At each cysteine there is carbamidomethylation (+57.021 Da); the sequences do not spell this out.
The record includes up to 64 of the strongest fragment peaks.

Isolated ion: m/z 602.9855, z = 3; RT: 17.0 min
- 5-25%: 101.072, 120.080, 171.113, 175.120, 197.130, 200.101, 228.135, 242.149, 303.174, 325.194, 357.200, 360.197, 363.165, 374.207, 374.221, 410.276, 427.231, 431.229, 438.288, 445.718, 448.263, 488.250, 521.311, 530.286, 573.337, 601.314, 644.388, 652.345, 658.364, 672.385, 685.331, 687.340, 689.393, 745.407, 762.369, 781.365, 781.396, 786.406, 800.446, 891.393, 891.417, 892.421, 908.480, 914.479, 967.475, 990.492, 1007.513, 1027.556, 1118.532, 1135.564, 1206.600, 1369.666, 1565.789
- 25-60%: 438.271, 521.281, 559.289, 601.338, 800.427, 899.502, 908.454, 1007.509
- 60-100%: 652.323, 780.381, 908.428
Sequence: LGAPVYAQVQQMFAQR
Conf.: 0.99
Modifications: none; Formula: C81H127N23O22S; Calculated mass: 1805.9247 Da; Precursor mass error: +5.5 ppm; Matched intensity: 67%; Bonds covered: 12 of 15; Order not fixed by the main ion series: L1-G2, P4-V5, F13-A14
Fragment ions:
175.120  y_1
303.174  y_2
521.281  y_4
652.323  y_5
780.381  y_6
908.428  y_7
1007.509  y_8
1135.564  y_9
1206.600  y_10
1369.666  y_11
685.331  y_11^2
1565.789  y_13
171.113  b_2
242.149  b_3
438.271  b_5
601.338  b_6
800.427  b_8
899.502  b_9
1027.556  b_10
891.417  y_7-17
990.492  y_8-17
1118.532  y_9-17
410.276  a_5
573.337  a_6
197.130  internal-PV
200.101  internal-AQ
228.135  internal-QV
363.165  internal-YAQ
427.231  internal-AQVQ
431.229  internal-APVY
559.289  internal-PVYAQ
101.072  imm(Q)
120.080  imm(F)
892.421  y_7-17 iso1

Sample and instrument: Taxonomy: Pseudomonas syringae. The protease used was trypsin. Spectrometer: TripleTOF 5600.